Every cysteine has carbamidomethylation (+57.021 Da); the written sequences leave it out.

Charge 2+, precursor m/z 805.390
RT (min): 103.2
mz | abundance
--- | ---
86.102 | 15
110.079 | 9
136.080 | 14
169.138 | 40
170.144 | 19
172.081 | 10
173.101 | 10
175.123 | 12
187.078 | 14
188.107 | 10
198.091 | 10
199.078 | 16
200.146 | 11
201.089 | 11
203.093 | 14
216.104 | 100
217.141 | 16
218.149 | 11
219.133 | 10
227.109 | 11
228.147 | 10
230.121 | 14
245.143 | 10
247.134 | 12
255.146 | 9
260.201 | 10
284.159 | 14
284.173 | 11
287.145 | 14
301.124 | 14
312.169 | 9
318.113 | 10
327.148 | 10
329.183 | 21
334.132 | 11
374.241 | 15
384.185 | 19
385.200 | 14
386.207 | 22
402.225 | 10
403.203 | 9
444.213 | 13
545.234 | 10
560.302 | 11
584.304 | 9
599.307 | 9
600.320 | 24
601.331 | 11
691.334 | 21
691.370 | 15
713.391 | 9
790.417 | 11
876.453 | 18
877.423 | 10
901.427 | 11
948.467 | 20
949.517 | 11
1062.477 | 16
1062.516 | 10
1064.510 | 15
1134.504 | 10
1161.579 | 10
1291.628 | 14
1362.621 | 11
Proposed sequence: TNLFDTQVMGENLK
Assignment confidence: 0.99
Modifications: none
Formula: C69H112N18O24S
Calculated monoisotopic mass: 1608.7818 Da
Intensity explained: 29%
Bonds covered: 8 of 13
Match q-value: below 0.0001
Source protein: Putative methylthiotransferase jhp_0270 (jhp_0270, Q9ZMF0)
Taxon: Helicobacter pylori
Assigned peaks:
m/z 188.107: a2+
m/z 198.091: b2-H2O+
m/z 199.078: b2-NH3+
m/z 216.104: b2+
m/z 260.201: y2+
m/z 318.113: internal-MGE
m/z 329.183: b3+
m/z 374.241: y3+
m/z 444.213: internal-DTQV
m/z 560.302: y5+
m/z 691.334: y6+
m/z 790.417: y7+
m/z 901.427: b8-H2O+
m/z 1134.504: y10+

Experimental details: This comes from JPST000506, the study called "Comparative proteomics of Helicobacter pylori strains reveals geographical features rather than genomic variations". Recorded for this sample: organism: Helicobacter pylori. The proteins underwent trypsin digestion.